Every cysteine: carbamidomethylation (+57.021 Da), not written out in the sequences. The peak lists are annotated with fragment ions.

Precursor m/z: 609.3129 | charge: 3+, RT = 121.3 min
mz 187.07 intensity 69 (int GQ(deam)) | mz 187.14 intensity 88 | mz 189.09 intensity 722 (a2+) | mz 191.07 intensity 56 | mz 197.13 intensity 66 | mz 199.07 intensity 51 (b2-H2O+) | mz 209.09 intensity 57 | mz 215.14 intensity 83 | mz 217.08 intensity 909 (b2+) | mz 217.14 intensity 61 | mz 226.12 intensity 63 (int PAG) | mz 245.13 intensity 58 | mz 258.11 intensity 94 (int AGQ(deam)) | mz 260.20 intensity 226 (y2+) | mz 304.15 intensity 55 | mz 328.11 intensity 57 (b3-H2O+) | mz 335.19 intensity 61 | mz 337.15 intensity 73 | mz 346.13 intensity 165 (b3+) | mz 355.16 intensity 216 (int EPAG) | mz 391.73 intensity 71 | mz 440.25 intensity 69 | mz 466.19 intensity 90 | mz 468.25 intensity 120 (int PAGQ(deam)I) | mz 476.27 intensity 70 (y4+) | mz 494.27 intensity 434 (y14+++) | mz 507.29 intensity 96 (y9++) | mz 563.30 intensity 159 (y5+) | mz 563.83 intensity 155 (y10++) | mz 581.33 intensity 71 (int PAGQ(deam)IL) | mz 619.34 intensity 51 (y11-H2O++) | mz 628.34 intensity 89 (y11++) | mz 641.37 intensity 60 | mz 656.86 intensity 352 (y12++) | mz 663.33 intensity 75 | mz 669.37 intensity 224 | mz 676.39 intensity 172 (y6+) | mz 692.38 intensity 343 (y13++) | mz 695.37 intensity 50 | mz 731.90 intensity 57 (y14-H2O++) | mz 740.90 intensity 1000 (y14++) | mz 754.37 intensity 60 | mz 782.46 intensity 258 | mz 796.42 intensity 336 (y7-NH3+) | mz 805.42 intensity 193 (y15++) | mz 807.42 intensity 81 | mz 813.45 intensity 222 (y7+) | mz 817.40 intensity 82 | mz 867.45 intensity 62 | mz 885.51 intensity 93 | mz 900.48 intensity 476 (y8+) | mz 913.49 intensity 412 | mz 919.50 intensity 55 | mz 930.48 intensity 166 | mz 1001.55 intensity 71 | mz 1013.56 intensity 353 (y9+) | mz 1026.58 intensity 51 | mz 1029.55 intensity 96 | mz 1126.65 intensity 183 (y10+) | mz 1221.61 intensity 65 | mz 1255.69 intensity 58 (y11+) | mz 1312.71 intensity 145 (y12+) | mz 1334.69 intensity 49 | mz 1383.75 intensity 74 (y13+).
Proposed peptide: SEEPAGQ(deam)ILSHLSSELK
Certainty: secure
Mods: deamidation on Q7
Chemical formula: C78H128N20O30
Mass error: +3.5 ppm
Intensity explained: 73%
Protein: Serine/arginine repetitive matrix protein 2 (SRRM2, Q9UQ35)
Protein positions: 1245-1261
Order not shown by the fragments: S1-E2, S14-E15, L16-K17

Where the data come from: The sample under study is from Homo sapiens. Experimental condition: run type: fraction series; material: cell lysate tryptic digest; method: 2D SCX-RP UHPLC-MS/MS, long gradients; fraction: SCX 50 mM salt step. The digest was prepared with trypsin. Note that fragmentation was by HCD.